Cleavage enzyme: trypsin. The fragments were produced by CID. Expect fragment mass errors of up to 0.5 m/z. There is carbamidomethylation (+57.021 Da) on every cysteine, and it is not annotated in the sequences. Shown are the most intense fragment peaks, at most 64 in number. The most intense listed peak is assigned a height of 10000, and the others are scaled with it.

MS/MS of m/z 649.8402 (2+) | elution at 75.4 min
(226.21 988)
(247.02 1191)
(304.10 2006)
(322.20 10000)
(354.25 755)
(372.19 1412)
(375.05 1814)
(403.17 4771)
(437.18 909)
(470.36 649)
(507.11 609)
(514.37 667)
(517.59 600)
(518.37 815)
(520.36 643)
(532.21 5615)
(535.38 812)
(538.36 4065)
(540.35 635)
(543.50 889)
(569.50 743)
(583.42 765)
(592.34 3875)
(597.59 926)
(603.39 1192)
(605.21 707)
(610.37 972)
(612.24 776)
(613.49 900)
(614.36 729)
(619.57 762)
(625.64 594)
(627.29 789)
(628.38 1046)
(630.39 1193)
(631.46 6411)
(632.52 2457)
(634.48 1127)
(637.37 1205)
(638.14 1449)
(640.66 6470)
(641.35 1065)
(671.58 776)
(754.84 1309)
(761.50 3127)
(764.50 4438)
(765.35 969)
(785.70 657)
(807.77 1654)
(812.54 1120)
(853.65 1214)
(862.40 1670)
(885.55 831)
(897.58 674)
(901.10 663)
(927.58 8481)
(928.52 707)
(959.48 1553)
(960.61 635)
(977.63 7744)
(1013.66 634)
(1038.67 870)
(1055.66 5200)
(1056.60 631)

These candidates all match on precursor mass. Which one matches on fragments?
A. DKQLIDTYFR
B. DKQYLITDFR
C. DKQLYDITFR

(B)

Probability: 99%
Peak identities:
- b2-H2O, 226.21
- y2, 322.20
- b3-H2O, 354.25
- b3, 372.19
- y3, 437.18
- b4-NH3, 518.37
- y4-H2O, 520.36
- b4, 535.38
- y4, 538.36
- y9-H2O^2, 583.42
- y9^2, 592.34
- b5-H2O, 630.39
- prec-H2O^2, 640.66
- b6, 761.50
- y6, 764.50
- y6 iso1, 765.35
- b7, 862.40
- y7, 927.58
- y7 iso1, 928.52
- b8-H2O, 959.48
- b8, 977.63
- y8, 1055.66
- y8 iso1, 1056.60